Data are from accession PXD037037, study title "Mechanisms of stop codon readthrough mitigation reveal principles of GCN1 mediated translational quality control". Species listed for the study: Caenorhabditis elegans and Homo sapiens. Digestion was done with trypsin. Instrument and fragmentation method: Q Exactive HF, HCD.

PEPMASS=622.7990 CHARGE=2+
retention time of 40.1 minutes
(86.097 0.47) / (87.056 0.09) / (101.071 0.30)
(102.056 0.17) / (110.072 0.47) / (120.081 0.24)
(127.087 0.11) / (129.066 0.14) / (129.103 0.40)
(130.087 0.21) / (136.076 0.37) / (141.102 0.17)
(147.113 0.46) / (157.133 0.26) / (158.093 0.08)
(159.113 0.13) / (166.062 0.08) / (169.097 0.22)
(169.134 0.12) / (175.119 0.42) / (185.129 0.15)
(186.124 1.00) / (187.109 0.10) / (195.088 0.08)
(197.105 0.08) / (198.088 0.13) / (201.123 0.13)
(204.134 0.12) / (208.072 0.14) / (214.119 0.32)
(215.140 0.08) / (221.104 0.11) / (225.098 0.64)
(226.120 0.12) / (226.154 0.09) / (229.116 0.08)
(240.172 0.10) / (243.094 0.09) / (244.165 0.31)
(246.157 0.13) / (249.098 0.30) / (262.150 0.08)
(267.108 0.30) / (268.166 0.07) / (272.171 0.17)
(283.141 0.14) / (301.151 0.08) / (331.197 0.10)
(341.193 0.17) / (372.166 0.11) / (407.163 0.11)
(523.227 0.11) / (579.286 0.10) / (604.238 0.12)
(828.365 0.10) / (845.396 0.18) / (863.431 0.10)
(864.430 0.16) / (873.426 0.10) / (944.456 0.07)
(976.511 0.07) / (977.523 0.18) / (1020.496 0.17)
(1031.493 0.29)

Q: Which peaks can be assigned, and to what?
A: y1 +K = 147.113, y2 +P = 244.165, y3 +S = 331.197, y8 = 873.426, y9 +F = 1020.496, y10++ +H = 579.286, b2 +SH = 225.098, b3 +F = 372.166, y1-H2O = 129.103, y1-NH3 = 130.087, y2-H2O = 226.154, a2 = 197.105, imm. L/I = 86.097, imm. N = 87.056, imm. E = 102.056, imm. H = 110.072, imm. F = 120.081

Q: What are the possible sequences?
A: SHFDNLEASPK (prob. 99%)